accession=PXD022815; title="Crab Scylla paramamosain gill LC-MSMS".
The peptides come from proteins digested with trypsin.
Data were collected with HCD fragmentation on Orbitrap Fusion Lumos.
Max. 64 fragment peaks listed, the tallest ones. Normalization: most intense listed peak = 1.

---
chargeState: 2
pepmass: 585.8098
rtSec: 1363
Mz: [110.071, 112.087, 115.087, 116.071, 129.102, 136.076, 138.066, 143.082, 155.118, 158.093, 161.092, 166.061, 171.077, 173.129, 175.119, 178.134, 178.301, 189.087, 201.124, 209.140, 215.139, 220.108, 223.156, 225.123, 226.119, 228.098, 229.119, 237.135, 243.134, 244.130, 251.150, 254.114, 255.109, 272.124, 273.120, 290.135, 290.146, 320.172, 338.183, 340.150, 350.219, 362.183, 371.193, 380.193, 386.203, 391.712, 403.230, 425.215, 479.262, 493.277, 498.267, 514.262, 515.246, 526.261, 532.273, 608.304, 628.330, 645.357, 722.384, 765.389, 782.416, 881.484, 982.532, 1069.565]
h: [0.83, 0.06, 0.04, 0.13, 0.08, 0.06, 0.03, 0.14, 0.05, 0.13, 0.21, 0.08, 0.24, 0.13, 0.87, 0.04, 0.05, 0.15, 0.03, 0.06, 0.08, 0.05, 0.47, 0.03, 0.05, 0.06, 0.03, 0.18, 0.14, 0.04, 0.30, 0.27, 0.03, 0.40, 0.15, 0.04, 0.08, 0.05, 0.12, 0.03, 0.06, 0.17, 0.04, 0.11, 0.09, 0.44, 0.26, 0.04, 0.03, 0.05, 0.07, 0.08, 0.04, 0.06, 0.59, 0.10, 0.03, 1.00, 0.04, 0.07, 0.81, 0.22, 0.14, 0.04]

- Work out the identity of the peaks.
  175.12 y1 +R
290.15 y2 +D
403.23 y3 +L
532.27 y4 +E
645.36 y5 +I
782.42 y6 +H
391.71 y6²⁺
982.53 y8 +TV
1069.57 y9 +S
189.09 b2 +TS
290.14 b3 +T
526.26 b5 +VH
158.09 y1-NH3
273.12 y2-NH3
386.20 y3-NH3
514.26 y4-H2O
515.25 y4-NH3
628.33 y5-NH3
765.39 y6-NH3
171.08 b2-H2O
272.12 b3-H2O
371.19 b4-H2O
161.09 a2
498.27 a5
173.13 internal TV-CO
201.12 internal TV
209.14 internal VH-CO
215.14 internal IE-CO
223.16 internal HI-CO
225.12 internal IE-H2O
229.12 internal LD
237.14 internal VH
243.13 internal IE
251.15 internal HI
320.17 internal TVH-H2O
338.18 internal TVH
350.22 internal VHI
362.18 internal HIE-H2O
380.19 internal HIE
425.22 internal STVH
479.26 internal VHIE
493.28 internal HIEL
110.07 imm H
112.09 imm R-NH3

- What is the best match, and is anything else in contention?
  TSTVHIELDR
Confidence: confident